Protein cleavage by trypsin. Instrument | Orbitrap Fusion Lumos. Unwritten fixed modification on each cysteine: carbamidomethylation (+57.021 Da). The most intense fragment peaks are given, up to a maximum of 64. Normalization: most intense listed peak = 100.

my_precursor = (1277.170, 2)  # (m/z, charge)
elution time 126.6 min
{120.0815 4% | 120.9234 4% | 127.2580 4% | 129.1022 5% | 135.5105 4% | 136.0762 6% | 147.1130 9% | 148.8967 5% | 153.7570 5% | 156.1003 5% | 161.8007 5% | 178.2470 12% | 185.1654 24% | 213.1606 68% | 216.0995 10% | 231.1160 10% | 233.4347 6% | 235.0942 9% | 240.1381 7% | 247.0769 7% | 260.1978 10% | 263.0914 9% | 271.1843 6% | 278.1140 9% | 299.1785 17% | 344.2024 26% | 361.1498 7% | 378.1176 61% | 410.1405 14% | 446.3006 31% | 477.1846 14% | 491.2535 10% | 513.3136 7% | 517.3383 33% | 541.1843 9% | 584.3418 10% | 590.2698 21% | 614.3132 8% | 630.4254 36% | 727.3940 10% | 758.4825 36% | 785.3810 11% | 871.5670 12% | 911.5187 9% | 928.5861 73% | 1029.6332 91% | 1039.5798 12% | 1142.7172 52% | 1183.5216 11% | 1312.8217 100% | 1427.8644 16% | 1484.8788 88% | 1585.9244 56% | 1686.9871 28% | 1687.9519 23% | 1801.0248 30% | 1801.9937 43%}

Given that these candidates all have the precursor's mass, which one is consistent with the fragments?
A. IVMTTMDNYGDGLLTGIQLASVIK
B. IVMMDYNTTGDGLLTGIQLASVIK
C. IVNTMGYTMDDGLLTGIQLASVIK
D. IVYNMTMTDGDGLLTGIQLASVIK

Choice B (IVMMDYNTTGDGLLTGIQLASVIK). Matched b and y fragment ions: 15 for A, 19 for B, 13 for C and 14 for D.

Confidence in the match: almost certain, 99%
Peak labels:
147.1130	y1
260.1978	y2
446.3006	y4
517.3383	y5
630.4254	y6
758.4825	y7
871.5670	y8
928.5861	y9
1029.6332	y10
1142.7172	y11
1312.8217	y13
1427.8644	y14
1484.8788	y15
1585.9244	y16
1686.9871	y17
1801.0248	y18
213.1606	b2
344.2024	b3
590.2698	b5
129.1022	y1-H2O
185.1654	a2
216.0995	internal NT
231.1160	internal VM
235.0942	internal MM-CO
247.0769	internal MD
263.0914	internal MM
278.1140	internal YN
378.1176	internal MMD
410.1405	internal MDY
477.1846	internal VMMD
541.1843	internal MMDY
136.0762	imm. Y